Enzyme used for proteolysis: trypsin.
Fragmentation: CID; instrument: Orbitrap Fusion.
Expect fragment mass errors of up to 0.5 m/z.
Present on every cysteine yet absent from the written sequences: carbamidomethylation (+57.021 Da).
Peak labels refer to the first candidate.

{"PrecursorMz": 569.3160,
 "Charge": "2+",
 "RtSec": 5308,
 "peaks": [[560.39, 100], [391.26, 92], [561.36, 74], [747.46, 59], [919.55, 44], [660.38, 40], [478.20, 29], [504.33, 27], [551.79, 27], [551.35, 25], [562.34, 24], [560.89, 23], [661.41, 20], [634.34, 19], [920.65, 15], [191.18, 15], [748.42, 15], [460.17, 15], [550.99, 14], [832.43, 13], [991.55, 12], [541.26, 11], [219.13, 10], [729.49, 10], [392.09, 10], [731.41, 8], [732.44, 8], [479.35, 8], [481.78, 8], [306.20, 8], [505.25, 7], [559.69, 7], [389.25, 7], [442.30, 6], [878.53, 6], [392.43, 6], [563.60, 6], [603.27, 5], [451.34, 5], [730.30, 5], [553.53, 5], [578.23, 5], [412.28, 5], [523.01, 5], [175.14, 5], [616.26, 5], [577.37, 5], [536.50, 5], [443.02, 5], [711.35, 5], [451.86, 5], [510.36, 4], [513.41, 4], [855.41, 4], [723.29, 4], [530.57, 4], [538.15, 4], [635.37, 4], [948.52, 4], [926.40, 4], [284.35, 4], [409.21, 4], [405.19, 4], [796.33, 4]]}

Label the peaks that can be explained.
391.26 -> y3 +PFK, 504.33 -> y4 +L, 561.36 -> y5 +G, 660.38 -> y6 +V, 731.41 -> y7 +A, 832.43 -> y8 +T, 919.55 -> y9 +S, 219.13 -> b2 +AF, 306.20 -> b3 +S, 478.20 -> b5 +TA, 577.37 -> b6 +V, 634.34 -> b7 +G, 747.46 -> b8 +L, 991.55 -> b10 +PF, 389.25 -> b4-H2O, 616.26 -> b7-H2O, 729.49 -> b8-H2O, 191.18 -> a2, 460.17 -> b5-H2O or y9(2+), 560.39 -> prec-H2O(2+), 392.09 -> y3 M+1, 479.35 -> b5 M+1, 505.25 -> y4 M+1, 562.34 -> y5 M+1, 635.37 -> b7 M+1, 661.41 -> y6 M+1, 730.30 -> b8-H2O M+1, 748.42 -> b8 M+1, 920.65 -> y9 M+1

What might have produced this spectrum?
- AFSTAVGLPFK: 99%

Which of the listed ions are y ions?
y3, y4, y5, y6, y7, y8 and y9.

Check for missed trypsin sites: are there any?
None were missed.

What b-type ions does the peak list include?
b2, b3, b5, b6, b7, b8 and b10.

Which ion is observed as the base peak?
What appears at m/z 560.39 is prec-H2O(2+), namely the whole peptide after loss of water.